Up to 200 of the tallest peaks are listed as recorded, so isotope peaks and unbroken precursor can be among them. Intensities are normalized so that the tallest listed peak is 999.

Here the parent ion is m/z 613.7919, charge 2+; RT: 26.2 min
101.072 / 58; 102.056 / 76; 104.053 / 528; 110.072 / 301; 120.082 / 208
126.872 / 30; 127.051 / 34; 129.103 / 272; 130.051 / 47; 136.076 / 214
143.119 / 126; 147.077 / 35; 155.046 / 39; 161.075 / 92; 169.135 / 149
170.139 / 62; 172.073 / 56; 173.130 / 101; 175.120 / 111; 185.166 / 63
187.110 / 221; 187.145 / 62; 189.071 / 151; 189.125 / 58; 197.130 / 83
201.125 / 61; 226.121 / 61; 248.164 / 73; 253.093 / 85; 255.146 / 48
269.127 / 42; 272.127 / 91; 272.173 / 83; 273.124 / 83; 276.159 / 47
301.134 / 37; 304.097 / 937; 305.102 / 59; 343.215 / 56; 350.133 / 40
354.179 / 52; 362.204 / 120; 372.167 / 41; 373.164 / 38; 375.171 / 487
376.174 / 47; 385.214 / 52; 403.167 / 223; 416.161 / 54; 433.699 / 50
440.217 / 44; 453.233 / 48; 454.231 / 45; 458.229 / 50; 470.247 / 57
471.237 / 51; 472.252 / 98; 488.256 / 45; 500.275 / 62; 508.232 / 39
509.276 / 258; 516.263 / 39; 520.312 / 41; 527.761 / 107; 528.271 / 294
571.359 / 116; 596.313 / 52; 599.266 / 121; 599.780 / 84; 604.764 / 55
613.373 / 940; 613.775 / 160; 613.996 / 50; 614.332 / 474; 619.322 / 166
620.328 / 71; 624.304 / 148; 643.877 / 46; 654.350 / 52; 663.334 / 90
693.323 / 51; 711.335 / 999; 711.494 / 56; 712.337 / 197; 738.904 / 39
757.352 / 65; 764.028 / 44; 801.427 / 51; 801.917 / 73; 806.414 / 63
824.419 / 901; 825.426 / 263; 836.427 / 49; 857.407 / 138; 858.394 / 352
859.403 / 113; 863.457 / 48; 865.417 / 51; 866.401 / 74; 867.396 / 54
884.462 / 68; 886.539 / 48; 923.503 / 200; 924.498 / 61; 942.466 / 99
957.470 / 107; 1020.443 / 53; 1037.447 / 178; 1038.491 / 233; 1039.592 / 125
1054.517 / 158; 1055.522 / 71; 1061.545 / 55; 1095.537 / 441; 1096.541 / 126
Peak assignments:
y6+	711.34
b3+	304.10
y7+	824.42
immonium M	104.05
a4+	375.17
y10+	1095.54
y1-H2O+	129.10
y7+ iso1	825.43
y4+	509.28
b4+	403.17
immonium F	120.08
y6+ iso1	712.34
b2+	189.07
y5+	624.30
y10+ iso1	1096.54
y3+	362.20
internal IS-CO	173.13
a2+	161.08
internal GDV	272.13
y2+	248.16
y7-H2O+	806.41
internal IS	201.13
b3+ iso1	305.10
y6-H2O+	693.32
a4+ iso1	376.17
Ranked matches:
- MGDVISDFNTK	0.99
PTMs: none; Calculated monoisotopic mass: 1225.5649 Da; Explained intensity: 44%; Backbone bonds with an ion: 9 of 10; Source protein: Elongation factor G (SAMN02745219_00901, A0A1M6DGA6); Location: 591-601; Termini: one end was not made by the enzyme

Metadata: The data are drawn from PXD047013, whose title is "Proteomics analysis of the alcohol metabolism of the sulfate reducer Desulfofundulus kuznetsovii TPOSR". The sample analysed here came from Desulfofundulus sp. TPOSR. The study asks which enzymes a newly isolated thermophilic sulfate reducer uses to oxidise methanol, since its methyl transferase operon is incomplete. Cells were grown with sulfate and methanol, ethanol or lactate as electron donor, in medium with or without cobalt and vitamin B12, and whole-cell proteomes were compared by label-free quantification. Sample details: strain: TPOSR (DSM 110707); genome: GCF_011393055.1; material: cells; treatment: methanol (20 mM) as electron donor; time: mid-exponential phase. Proteins were digested with trypsin. The peptide ions were fragmented by HCD; the mass spectrometer was Orbitrap Exploris 480.